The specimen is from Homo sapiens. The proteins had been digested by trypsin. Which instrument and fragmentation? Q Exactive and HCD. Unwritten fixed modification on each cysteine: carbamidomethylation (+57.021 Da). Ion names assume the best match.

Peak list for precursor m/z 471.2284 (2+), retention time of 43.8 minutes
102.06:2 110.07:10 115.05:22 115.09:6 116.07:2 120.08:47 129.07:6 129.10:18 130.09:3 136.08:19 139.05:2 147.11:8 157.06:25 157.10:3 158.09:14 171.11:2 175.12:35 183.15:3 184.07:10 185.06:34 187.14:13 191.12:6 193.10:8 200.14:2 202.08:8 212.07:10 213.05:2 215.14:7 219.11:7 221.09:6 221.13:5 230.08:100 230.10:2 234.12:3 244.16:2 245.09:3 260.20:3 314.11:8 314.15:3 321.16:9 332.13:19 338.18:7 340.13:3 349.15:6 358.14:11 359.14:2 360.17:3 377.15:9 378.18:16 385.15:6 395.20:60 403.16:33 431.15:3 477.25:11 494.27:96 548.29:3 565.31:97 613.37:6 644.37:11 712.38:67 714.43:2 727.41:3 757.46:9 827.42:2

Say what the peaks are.
175.12,y1
338.18,y2
565.31,y4
712.38,y5
230.08,b2
377.15,b3
158.09,y1-NH3
321.16,y2-NH3
548.29,y4-NH3
212.07,b2-H2O
213.05,b2-NH3
359.14,b3-H2O
202.08,a2
349.15,a3
120.08,Imm-F
136.08,Imm-Y

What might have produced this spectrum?
DNFINYR
Confidence in the match: highly likely, 85%

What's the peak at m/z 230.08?
Peak m/z 230.08 -> b2: the first 2 residues (DN), charge 1+.

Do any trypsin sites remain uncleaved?
Zero.

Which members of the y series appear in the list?
y1, y2, y4 and y5.